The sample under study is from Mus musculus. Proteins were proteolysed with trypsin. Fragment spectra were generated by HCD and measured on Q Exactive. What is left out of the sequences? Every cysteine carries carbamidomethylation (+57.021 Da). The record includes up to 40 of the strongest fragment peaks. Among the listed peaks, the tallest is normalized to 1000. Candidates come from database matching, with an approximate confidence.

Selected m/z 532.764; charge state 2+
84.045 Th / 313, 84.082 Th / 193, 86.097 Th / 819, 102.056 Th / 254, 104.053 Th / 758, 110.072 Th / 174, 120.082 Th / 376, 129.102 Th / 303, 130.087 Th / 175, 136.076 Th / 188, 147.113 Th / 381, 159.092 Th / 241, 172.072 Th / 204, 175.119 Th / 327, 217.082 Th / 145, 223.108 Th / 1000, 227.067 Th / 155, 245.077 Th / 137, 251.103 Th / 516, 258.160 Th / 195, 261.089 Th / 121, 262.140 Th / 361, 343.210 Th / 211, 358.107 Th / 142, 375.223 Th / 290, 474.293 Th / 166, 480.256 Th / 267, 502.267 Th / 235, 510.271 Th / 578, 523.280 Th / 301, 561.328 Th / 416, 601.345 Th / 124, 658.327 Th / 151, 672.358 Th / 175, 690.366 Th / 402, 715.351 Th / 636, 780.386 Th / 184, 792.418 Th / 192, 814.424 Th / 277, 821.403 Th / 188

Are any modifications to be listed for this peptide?
No modification to report.

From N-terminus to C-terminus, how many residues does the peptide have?
Number of residues: 9.

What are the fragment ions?
- y1, 175.119
- y3, 343.210
- y5, 658.327
- y6, 715.351
- y7, 814.424
- b2, 251.103
- a2, 223.108
- imm. E-H2O, 84.045
- imm. E, 102.056
- imm. Y, 136.076
- imm. W, 159.092

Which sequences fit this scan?
SYVGWEPAR
Match confidence: 99%
Other possibilities: none found

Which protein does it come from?
Cationic amino acid transporter 3 (Slc7a3, P70423), residues 326 to 334.

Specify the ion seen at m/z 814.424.
Assignment for m/z 814.424: y7, i.e. the last 7 residues (VGWEPAR), charge 1+.